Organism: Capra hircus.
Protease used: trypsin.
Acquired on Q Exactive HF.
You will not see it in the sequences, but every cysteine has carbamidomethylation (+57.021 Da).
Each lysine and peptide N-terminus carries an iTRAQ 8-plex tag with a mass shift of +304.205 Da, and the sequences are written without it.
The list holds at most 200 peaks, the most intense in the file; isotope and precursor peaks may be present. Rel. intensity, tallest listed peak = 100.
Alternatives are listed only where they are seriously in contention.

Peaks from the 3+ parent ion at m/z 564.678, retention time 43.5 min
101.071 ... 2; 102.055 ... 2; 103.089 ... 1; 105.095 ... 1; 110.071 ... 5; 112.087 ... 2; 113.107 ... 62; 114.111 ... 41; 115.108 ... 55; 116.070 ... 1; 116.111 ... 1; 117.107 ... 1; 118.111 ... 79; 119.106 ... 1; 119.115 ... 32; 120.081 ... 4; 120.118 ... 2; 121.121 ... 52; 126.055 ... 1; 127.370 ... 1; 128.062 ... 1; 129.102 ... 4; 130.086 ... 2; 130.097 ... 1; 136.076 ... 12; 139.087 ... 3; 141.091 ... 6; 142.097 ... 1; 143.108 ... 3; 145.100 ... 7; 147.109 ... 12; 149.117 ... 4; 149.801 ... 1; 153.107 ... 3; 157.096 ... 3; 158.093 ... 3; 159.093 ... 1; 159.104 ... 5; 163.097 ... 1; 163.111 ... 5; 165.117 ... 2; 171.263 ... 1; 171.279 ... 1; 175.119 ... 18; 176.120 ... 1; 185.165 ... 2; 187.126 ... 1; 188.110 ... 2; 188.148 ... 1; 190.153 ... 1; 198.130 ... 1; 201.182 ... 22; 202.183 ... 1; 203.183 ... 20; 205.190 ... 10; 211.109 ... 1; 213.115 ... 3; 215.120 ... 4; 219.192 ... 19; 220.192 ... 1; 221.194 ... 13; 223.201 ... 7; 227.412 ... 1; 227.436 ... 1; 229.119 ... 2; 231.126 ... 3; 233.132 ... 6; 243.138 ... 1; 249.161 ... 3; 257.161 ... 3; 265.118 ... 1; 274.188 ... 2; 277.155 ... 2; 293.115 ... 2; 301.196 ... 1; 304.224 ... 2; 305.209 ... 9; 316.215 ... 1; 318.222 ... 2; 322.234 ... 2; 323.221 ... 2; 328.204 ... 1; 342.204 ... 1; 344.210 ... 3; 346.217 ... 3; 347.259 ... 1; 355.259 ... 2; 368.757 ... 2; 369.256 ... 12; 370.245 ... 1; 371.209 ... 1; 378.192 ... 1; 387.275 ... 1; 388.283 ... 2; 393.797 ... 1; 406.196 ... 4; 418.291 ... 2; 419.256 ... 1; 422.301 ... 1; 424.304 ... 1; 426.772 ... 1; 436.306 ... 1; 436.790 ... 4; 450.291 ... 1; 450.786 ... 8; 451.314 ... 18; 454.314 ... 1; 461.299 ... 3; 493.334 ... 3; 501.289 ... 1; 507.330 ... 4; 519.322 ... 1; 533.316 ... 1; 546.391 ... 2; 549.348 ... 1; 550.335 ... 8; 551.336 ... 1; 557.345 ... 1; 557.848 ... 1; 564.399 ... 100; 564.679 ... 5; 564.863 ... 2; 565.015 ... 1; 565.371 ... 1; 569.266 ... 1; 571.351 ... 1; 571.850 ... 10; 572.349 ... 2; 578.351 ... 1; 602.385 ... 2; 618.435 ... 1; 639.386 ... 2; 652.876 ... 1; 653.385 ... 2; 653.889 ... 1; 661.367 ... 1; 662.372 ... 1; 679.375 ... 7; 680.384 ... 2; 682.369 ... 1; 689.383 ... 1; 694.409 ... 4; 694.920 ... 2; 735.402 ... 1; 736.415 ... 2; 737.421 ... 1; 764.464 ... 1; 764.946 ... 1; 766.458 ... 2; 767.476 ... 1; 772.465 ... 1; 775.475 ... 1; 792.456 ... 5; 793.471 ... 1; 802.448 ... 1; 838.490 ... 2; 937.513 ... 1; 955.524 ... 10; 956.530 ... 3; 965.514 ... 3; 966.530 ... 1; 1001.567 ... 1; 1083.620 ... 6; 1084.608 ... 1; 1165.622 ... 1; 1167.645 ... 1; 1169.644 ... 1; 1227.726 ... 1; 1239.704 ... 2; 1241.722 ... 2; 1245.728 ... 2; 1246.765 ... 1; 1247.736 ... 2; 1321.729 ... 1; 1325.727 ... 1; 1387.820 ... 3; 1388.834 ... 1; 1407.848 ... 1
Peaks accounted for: 102.055 is E immonium, 112.087 is R-NH3 immonium, 113.107 is tag reporter, 114.111 is tag reporter, 115.108 is tag reporter, 116.111 is tag reporter, 117.107 is tag reporter, 118.111 is tag reporter, 119.106 is tag reporter, 119.115 is tag reporter, 120.118 is tag reporter, 121.121 is tag reporter, 136.076 is Y immonium, 158.093 is y1-NH3, 175.119 is y1, 257.161 is y2-NH3, 274.188 is y2, 305.209 is tag ion, 369.256 is b1++, 370.245 is y3-NH3, 387.275 is y3, 406.196 is internal YIE, 450.786 is b2++, 507.330 is b3++, 533.316 is y4-NH3, 550.335 is y4, 551.336 is y4 13C, 564.679 is parent+++, 565.015 is parent+++ 13C, 571.850 is b4++, 572.349 is b4++ 13C, 653.385 is b5++, 653.889 is b5++ 13C, 661.367 is y5-H2O, 662.372 is y5-H2O 13C, 679.375 is y5, 680.384 is y5 13C, 792.456 is y6, 937.513 is y7-H2O, 955.524 is y7, 956.530 is y7 13C
Potential peptides: {"KYIEYLVR": "99%"}
Calculated monoisotopic mass: 1691.0232 Da | Backbone bonds with an ion: 7 of 7 | Order not fixed by the main ion series: none